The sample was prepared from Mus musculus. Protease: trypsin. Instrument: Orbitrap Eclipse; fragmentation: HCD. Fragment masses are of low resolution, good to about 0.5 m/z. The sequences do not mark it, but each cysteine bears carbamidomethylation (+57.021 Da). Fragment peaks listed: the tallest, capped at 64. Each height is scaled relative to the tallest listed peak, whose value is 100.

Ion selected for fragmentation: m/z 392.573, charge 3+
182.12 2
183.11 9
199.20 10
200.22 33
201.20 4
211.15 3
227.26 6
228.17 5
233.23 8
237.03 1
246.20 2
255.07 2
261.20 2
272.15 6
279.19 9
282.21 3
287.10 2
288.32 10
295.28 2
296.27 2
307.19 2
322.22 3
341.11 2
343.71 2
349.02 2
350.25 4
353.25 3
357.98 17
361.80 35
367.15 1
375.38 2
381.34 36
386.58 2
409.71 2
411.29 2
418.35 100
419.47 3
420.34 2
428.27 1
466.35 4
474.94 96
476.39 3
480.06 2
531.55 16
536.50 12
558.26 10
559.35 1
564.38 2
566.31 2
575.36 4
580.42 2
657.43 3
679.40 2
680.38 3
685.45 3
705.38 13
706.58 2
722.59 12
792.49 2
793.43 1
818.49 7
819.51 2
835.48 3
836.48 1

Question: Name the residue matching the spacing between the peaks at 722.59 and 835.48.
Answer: The gap comes to 112.89. The residue that fits is leucine or isoleucine (L/I), residue mass 113.08.

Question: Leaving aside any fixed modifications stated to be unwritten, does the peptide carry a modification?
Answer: Modifications to report: none.

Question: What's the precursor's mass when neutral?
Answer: (m/z − 1.00728) × 3 = 1174.697 Da.

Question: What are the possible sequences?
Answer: NLILFFRPR [very strong]

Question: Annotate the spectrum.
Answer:
a2 200.22
b2-NH3 211.15
y2 272.15
y6^3+ or y4-H2O^2+ 279.19
y4^2+ 288.32
y5^2+ 361.80
y6^2+ 418.35
y7^2+ 474.94
y8^2+ 531.55
y4-NH3 558.26
y4-NH3 isotope 559.35
y4 575.36
y5-NH3 705.38
y5 722.59
y6 835.48
y6 isotope 836.48

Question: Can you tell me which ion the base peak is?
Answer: The ion observed at m/z 418.35 is y6^2+. It represents the last 6 residues (LFFRPR), charge 2+.

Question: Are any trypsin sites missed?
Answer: None.

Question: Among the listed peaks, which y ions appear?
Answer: y2, y4, y5, y6, y7 and y8.